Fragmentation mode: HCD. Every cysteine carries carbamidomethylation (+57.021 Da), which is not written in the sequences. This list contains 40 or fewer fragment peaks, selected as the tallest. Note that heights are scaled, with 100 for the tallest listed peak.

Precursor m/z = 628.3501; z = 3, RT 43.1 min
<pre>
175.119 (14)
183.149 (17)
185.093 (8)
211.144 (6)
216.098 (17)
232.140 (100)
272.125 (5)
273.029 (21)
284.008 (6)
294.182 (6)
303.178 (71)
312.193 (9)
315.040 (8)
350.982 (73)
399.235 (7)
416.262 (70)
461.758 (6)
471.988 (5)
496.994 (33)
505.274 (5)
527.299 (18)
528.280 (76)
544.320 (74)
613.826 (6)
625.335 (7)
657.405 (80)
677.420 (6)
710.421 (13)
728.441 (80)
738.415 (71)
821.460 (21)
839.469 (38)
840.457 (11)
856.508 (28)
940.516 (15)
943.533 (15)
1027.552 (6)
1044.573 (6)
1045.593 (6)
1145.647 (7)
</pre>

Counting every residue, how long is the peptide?
Residue count: 17.

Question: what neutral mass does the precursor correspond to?
Computed: 1882.028 Da. Method: (m/z − 1.00728) × 3.

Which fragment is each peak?
175.119 y1, 232.140 y2, 303.178 y3, 416.262 y4, 544.320 y5, 657.405 y6, 728.441 y7, 856.508 y8, 943.533 y9, 1044.573 y10, 1145.647 y11, 399.235 b3, 528.280 b4, 625.335 b5, 738.415 b6, 839.469 b7, 940.516 b8, 1027.552 b9, 613.826 b11++, 527.299 y5-NH3, 821.460 b7-H2O, 461.758 b8-H2O++, 505.274 b9-H2O++, 710.421 a6, 183.149 int(PI-CO), 211.144 int(PI), 216.098 int(SQ), 294.182 int(PIT-H2O), 312.193 int(PIT)

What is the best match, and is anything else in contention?
RELEPITTSQALQIAGR
Estimated probability: 99%

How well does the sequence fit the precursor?
The expected m/z is 628.3497, making the error +0.7 ppm.